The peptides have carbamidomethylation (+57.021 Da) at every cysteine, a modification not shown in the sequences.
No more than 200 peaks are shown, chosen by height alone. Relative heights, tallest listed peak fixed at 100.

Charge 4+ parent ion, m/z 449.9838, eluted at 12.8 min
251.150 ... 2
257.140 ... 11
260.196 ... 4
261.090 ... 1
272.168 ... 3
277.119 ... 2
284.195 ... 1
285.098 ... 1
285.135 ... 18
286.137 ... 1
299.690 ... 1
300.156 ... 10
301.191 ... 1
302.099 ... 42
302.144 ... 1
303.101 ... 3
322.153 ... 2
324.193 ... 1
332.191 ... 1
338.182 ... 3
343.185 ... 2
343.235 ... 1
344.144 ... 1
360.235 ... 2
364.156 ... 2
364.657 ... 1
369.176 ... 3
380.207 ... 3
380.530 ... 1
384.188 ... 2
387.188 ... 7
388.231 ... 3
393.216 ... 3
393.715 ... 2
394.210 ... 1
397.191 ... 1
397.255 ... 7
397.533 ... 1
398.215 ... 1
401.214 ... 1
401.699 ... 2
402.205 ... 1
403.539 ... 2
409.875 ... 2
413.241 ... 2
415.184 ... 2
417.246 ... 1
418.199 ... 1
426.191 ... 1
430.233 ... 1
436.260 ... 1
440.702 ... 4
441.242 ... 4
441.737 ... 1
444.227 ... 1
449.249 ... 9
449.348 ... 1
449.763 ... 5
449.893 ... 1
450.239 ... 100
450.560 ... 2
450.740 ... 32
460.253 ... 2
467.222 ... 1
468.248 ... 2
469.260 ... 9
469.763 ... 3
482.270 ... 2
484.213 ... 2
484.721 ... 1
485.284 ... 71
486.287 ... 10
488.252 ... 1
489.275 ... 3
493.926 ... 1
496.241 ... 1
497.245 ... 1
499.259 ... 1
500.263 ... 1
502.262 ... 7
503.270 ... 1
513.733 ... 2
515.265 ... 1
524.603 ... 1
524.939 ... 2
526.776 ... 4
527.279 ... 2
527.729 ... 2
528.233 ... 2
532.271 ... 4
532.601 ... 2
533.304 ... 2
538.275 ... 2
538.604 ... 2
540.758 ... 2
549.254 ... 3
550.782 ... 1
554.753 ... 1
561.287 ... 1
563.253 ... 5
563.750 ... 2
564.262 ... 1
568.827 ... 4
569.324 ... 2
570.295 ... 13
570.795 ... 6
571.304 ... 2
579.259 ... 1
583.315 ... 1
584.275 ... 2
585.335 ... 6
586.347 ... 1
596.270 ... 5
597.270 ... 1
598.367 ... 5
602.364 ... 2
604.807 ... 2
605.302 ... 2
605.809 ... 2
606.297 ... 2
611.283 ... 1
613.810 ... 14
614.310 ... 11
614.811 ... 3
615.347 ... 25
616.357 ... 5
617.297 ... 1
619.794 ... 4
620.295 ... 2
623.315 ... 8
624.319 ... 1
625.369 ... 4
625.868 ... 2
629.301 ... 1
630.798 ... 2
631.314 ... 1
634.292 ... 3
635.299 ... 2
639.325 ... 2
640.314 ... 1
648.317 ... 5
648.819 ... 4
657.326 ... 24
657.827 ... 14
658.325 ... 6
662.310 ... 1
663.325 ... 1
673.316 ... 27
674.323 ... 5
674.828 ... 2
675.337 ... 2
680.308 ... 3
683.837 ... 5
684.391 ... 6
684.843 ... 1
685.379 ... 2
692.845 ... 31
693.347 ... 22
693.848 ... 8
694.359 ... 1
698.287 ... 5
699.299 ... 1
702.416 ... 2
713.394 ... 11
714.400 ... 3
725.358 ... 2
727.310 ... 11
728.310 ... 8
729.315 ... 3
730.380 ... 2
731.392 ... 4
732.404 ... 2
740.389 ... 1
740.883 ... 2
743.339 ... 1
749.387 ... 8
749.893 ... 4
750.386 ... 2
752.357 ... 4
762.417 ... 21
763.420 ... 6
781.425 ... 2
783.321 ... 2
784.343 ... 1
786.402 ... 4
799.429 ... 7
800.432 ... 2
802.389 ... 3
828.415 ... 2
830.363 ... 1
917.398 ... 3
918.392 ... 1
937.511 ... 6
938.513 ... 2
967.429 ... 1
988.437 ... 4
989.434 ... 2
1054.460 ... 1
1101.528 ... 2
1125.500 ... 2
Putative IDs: {"AEVLASSSDRPTADHLK": "99%"}
Modifications: none | Calculated monoisotopic mass: 1795.9064 Da | Matched intensity: 25% | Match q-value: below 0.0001 | Protein match: Transcription termination factor Rho (rho, Q1D9H4) | Residues the ladder does not order: A1-V3, P11-T12, A13-D14, L16-K17
Fragment annotation: 692.85 y13++ | 657.33 y12++ | 693.35 y13++ M+1 | 657.83 y12++ M+1 | 613.81 y11++ | 570.30 y10++ | 614.31 y11++ M+1 | 300.16 b3 | 469.26 y8++ | 749.39 y14++ | 693.85 y13++ M+2 | 397.26 y3 | 937.51 y8 | 570.80 y10++ M+1 | 658.33 y12++ M+2 | 683.84 y13-H2O++ | 648.32 y12-H2O++ | 749.89 y14++ M+1 | 526.78 y9++ | 260.20 y2 | 648.82 y12-H2O++ M+1 | 469.76 y8++ M+1 | 614.81 y11++ M+2 | 605.30 y11-NH3++ | 460.25 y8-H2O++ | 938.51 y8 M+1 | 527.28 y9++ M+1 | 604.81 y11-H2O++ | 781.43 y7 | 605.81 y11-NH3++ M+1 | 413.24 b4 | 740.88 y14-NH3++ | 740.39 y14-H2O++ | 583.32 y5 | 561.29 y10-H2O++ | 380.53 y10+++ | 284.20 internal VLA
Further peaks fit a co-eluting peptide: ADDLPAAAR (2+, m/z 450.23): 302.10 b3 | 388.23 y4 | 415.18 b4 | 485.28 y5 | 598.37 y6 | 713.39 y7

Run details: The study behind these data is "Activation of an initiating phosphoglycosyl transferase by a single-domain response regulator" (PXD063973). Sample source (organism): Myxococcus xanthus DK 1622. The sample: strain: DK1622 background; material: cells. The protein sample was treated with trypsin for digestion. For these measurements the instrument was Orbitrap Exploris 480 and fragmentation was done by HCD.